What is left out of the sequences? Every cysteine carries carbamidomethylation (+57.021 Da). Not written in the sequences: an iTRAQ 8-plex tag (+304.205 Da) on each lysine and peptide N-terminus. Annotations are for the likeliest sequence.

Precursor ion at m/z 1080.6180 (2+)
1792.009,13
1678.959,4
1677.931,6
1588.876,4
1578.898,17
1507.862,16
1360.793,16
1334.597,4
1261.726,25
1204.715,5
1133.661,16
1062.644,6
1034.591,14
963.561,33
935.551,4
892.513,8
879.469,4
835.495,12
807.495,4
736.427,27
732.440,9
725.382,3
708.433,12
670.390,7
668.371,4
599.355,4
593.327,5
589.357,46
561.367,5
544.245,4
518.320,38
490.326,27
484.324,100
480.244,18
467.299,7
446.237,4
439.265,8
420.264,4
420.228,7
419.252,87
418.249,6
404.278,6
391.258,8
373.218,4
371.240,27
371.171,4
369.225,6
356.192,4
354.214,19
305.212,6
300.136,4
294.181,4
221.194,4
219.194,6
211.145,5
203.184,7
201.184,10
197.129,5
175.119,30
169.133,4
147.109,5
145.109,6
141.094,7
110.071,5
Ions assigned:
| m/z | ion |
|---|---|
| 175.119 | y1 +R |
| 371.240 | y3 +PV |
| 484.324 | y4 +I |
| 599.355 | y5 +D |
| 670.390 | y6 +A |
| 419.252 | b1 +N |
| 518.320 | b2 +V |
| 589.357 | b3 +A |
| 736.427 | b4 +F |
| 835.495 | b5 +V |
| 892.513 | b6 +G |
| 963.561 | b7 +A |
| 1034.591 | b8 +A |
| 1133.661 | b9 +V |
| 354.214 | y3-NH3 |
| 467.299 | y4-NH3 |
| 1261.726 | y13-CH4SO |
| 1360.793 | y14-CH4SO |
| 1507.862 | y15-CH4SO |
| 1578.898 | y16-CH4SO |
| 391.258 | a1 |
| 490.326 | a2 |
| 561.367 | a3 |
| 708.433 | a4 |
| 169.133 | internal VP-CO |
| 197.129 | internal VP |
| 211.145 | internal PL |
| 544.245 | internal PLM(ox)AD |
| 305.212 | whole tag |
Top candidate: NVAFVGAAVPLM(ox)ADIPVR (confident, 99%)
Calculated mass: 2159.2080 Da
Bond coverage: 14 of 17
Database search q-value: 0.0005
Taxon: Phaeodactylum tricornutum
Observed mass: 2159.221 Da
Order not shown by the fragments: P10-M12, P16-V17

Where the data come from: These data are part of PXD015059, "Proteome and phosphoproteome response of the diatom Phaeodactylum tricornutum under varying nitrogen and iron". The sample was sourced from Phaeodactylum tricornutum. Recorded for this sample: material: cells. The proteins were cleaved with trypsin. Run on LTQ Orbitrap Velos.